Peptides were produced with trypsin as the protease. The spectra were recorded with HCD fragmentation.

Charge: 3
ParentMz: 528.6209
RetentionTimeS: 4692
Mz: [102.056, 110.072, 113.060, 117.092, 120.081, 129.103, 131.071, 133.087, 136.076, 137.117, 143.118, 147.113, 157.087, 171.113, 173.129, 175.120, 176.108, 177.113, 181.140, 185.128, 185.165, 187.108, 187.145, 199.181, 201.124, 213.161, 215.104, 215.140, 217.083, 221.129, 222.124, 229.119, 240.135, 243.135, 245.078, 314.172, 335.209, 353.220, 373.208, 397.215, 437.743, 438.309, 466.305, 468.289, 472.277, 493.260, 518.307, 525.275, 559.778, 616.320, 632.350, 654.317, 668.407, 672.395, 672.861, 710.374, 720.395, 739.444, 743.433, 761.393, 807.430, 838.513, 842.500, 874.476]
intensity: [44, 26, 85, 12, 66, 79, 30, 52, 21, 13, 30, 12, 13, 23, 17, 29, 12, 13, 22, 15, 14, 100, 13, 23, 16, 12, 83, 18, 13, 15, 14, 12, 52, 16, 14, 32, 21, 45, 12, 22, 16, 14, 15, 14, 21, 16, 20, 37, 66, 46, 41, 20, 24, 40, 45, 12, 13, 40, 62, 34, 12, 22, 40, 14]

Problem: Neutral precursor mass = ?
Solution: Neutral mass = 3 × (m/z − 1.00728) = 1582.841 Da.

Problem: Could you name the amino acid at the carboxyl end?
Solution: Arginine, i.e. R.

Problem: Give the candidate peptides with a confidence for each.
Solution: [Gln->pyro-Glu]-QKLIDELENSQKR 99%

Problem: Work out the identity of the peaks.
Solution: [(559.78, "y9²⁺"), (240.14, "b2"), (616.32, "y10²⁺"), (672.86, "y11²⁺"), (353.22, "b3"), (102.06, "Imm-E"), (632.35, "y5"), (761.39, "y6"), (175.12, "y1"), (335.21, "b3-H2O"), (518.31, "y4"), (437.74, "y7²⁺"), (493.26, "y8-H2O²⁺"), (466.31, "b4"), (222.12, "b2-H2O"), (874.48, "y7"), (438.31, "a4"), (177.11, "b3²⁺"), (710.37, "b6")]